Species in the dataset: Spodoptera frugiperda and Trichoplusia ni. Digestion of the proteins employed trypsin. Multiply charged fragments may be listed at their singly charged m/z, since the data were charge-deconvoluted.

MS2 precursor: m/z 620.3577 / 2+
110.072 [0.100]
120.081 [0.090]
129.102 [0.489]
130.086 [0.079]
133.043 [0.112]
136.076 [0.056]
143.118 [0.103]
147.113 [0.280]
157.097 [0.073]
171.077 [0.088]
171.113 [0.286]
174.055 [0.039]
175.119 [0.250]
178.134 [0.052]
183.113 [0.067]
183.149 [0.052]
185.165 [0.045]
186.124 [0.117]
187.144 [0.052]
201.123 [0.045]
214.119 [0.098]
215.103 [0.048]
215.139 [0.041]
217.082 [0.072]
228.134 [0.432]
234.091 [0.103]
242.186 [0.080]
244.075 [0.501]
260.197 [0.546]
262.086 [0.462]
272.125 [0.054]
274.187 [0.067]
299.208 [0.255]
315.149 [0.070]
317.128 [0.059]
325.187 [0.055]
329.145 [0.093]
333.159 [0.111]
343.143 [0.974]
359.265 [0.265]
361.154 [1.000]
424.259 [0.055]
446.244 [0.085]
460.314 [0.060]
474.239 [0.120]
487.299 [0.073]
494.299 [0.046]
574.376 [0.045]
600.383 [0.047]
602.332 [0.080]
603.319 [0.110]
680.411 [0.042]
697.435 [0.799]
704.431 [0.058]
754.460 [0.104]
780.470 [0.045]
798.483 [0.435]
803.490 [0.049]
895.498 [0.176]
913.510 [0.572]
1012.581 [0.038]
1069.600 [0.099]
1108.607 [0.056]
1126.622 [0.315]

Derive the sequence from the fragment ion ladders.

Precursor at m/z 620.3577 and 2+, hence neutral mass 1238.701 Da.

y series, C-terminal residue first, counted from water plus a proton (19.018):
y1 175.119: +156.101 = R
y2 274.187: +99.068 = V
y4 487.299: +213.112 = tentatively G + R, or N + V, order unknown
y5 600.383: +113.084 = L/I
y6 697.435: +97.052 = P
y7 798.483: +101.048 = T
y8 913.510: +115.027 = D
y9 1012.581: +99.071 = V
y10 1069.600: +57.019 = G
y11 1126.622: +57.022 = G
Difference between MH+ and the last y ion: 113.09 = L/I

b series | from N-terminus | start H+ (1.007):
b2 171.113: +170.106 = tentatively A + V, or G + L/I, order unknown
b3 228.134: +57.021 = G

Putting the steps together: LGGVDTPL<gap 213.112>VR. This is not a full sequence. Each L may be isoleucine.

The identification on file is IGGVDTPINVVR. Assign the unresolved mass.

Gap 213.112 -> NV (213.111)
The peptide's calculated mass is 1238.698 Da.

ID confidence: 99%
Annotated peaks: y1 at 175.119, y2 at 274.187, y4 at 487.299, y5 at 600.383, y6 at 697.435, y7 at 798.483, y8 at 913.510, y9 at 1012.581, y10 at 1069.600, y11 at 1126.622, b2 at 171.113, b3 at 228.134, y6-NH3 at 680.411, y7-H2O at 780.470, y8-H2O at 895.498, y11-H2O at 1108.607, a2 at 143.118, internal GGV at 214.119, internal GVD at 272.125, internal PIN at 325.187, internal GGVD at 329.145, internal PINV at 424.259